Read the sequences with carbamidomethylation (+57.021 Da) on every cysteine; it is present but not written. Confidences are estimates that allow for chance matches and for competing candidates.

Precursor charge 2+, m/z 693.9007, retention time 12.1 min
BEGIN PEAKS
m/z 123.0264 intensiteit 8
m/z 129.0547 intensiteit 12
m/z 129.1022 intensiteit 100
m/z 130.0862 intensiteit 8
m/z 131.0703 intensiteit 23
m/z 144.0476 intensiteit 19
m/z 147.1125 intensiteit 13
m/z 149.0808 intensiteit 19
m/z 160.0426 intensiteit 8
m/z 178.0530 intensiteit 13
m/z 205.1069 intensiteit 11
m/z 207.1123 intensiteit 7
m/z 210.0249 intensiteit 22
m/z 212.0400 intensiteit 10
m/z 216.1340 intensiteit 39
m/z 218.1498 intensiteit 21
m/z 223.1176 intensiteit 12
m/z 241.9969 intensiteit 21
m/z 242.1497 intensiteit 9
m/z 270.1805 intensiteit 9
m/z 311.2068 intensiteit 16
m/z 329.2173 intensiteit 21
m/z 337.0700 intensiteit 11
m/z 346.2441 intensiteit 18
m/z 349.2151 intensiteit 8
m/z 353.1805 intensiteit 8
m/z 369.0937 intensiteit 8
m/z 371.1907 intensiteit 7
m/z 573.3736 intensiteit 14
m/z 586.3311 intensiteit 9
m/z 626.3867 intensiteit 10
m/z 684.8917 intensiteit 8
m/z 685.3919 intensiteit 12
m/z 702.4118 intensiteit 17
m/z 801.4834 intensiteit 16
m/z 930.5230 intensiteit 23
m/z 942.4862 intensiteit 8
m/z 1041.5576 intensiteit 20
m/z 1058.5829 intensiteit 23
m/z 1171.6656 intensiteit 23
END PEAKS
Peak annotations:
mz,ion
147.1125,y1
218.1498,y2
346.2441,y3
573.3736,y6
702.4118,y7
801.4834,y8
930.5230,y9
1058.5829,y10
1171.6656,y11
216.1340,b2
329.2173,b3
685.3919,b6
942.4862,b9
1041.5576,b10
129.1022,y1-H2O
130.0862,y1-NH3
311.2068,b3-H2O
684.8917,precursor-H2O^2+
242.1497,int(LQ)
353.1805,int(LQE-H2O)
371.1907,int(LQE)
Interpretation: SKLQEVEGAVKAK (confidence 0.99)
Mods: none | Monoisotopic mass: 1385.7878 Da | Matched intensity: 64% | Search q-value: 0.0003 | From protein: Myosin-11 (Myh11, O08638) | Observed mass: 1385.787 Da

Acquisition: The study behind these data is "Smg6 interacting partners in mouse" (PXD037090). Sampled organism(s): Mus musculus. Sample details: material: testis lysate; treatment: immunoprecipitation with anti-SMG7. For digestion, trypsin was used. Run on LTQ Orbitrap Elite, fragmented with HCD.